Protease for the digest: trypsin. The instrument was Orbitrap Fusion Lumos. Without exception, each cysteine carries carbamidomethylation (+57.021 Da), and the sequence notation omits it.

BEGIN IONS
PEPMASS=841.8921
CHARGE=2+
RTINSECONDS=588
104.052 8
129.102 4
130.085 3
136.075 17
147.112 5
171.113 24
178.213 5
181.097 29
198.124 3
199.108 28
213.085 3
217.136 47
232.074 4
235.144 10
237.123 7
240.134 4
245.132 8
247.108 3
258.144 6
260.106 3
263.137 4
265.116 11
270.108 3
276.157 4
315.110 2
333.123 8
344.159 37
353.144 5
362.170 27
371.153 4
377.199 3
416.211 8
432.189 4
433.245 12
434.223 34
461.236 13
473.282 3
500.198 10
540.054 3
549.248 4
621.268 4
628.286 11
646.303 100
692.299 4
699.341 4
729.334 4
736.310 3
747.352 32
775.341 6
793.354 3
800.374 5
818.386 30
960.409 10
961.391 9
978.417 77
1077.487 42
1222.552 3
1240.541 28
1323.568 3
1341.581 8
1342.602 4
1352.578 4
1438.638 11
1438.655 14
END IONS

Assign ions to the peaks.
147.11 [y1 +K]; 276.16 [y2 +E]; 377.20 [y3 +T]; 434.22 [y4 +G]; 549.25 [y5 +D]; 646.30 [y6 +P]; 747.35 [y7 +T]; 818.39 [y8 +A]; 978.42 [y9 +C]; 1077.49 [y10 +V]; 1240.54 [y11 +Y]; 1341.58 [y12 +T]; 1438.66 [y13 +P]; 245.13 [b2 +ML]; 129.10 [y1-H2O]; 130.09 [y1-NH3]; 258.14 [y2-H2O]; 416.21 [y4-H2O]; 628.29 [y6-H2O]; 729.33 [y7-H2O]; 800.37 [y8-H2O]; 960.41 [y9-H2O]; 961.39 [y9-NH3]; 1222.55 [y11-H2O]; 1323.57 [y12-H2O]; 217.14 [a2]; 171.11 [internal PT-CO]; 181.10 [internal PT-H2O]; 199.11 [internal PT]; 213.09 [internal PD]; 232.07 [internal CA]; 235.14 [internal YV-CO]; 237.12 [internal TY-CO]; 247.11 [internal TY-H2O]; 260.11 [internal VC]; 263.14 [internal YV]; 265.12 [internal TY]; 270.11 [internal PDG]; 315.11 [internal CAT-H2O]; 333.12 [internal CAT]; 344.16 [internal PTY-H2O]; 362.17 [internal PTY]; 371.15 [internal TPDG]; 432.19 [internal VCAT]; 461.24 [internal PTYV]; 500.20 [internal PDGTE]; 621.27 [internal PTYVC]; 104.05 [M immonium]; 136.08 [Y immonium]

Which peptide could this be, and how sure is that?
MLPTYVCATPDGTEK (0.99)

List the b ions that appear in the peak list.
b2.